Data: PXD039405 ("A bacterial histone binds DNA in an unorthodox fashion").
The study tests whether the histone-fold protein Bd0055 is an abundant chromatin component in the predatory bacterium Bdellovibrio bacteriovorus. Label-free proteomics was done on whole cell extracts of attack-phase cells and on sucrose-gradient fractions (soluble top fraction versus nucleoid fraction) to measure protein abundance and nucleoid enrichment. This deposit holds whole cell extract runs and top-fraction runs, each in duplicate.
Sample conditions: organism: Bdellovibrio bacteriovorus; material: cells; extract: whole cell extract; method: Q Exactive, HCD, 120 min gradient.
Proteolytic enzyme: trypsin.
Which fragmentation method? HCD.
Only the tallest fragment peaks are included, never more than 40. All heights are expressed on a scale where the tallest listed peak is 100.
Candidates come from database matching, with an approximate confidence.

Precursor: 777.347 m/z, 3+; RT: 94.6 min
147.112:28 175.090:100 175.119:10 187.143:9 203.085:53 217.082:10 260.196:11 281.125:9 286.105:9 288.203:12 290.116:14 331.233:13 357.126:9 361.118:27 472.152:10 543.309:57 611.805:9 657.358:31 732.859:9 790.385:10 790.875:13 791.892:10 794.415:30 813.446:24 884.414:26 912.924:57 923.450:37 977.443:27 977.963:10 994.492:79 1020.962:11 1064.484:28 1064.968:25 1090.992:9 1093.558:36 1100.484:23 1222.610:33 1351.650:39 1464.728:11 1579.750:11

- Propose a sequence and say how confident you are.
  MASSEGGMDIEEVAEHNPDAIK (prob. 0.99)

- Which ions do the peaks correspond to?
  147.112: y1, 175.090: a2, 203.085: b2, 217.082: int(SE), 260.196: y2, 290.116: b3, 331.233: y3, 361.118: int(GGMD), 543.309: y5, 611.805: y11^2, 657.358: y6, 732.859: y13^2, 790.385: y14^2, 794.415: y7, 884.414: y16^2, 912.924: y17^2, 923.450: y8, 977.443: y18^2, 994.492: y9, 1020.962: y19^2, 1064.484: y20^2, 1090.992: y21-H2O^2, 1093.558: y10, 1222.610: y11, 1351.650: y12, 1464.728: y13, 1579.750: y14